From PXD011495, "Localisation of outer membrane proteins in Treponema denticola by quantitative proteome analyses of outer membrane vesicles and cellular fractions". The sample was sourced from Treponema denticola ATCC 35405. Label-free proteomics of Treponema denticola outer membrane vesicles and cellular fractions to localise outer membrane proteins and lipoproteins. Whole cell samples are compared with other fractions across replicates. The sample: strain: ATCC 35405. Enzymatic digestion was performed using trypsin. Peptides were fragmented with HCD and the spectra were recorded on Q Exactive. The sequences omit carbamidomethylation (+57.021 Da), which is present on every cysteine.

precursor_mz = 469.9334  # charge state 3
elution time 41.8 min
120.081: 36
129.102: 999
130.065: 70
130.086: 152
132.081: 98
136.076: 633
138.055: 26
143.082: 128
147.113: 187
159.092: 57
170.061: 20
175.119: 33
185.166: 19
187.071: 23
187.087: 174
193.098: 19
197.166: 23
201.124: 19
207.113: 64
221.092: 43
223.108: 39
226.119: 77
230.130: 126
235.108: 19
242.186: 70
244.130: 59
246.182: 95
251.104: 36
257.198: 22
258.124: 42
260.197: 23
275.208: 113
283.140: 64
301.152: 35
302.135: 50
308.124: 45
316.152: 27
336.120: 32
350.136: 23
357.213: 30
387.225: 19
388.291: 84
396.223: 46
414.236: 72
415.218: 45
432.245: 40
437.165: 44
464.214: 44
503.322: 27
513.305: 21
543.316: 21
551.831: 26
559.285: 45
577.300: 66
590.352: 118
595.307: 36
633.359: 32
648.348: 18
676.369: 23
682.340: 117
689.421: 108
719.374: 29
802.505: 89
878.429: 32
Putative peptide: AAYGDKLVSDLKK (99%)
Modified residues: none
Calculated monoisotopic mass: 1406.7769 Da
Precursor mass error: +1.0 ppm
Matched intensity: 61%
Bond coverage: 9 of 12
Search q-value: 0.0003
Protein match: Lipoprotein (TDE_2164, Q73KQ3)
Location: 170-182
Taxon: Treponema denticola
Neutral mass: 1406.778 Da
Assignments:
  129.10 y1-H2O
  130.09 y1-NH3
  136.08 imm Y
  143.08 b2
  147.11 y1
  257.20 y2-H2O
  275.21 y2
  301.15 internal GDK
  302.14 internal VSD
  316.15 internal SDL
  336.12 internal YGD
  357.21 internal DKL
  388.29 y3
  414.24 internal GDKL
  415.22 internal LVSD
  464.21 internal YGDK
  503.32 y4
  543.32 y10-NH3++
  551.83 y10++
  590.35 y5
  633.36 y11++
  689.42 y6
  719.37 b7
  802.51 y7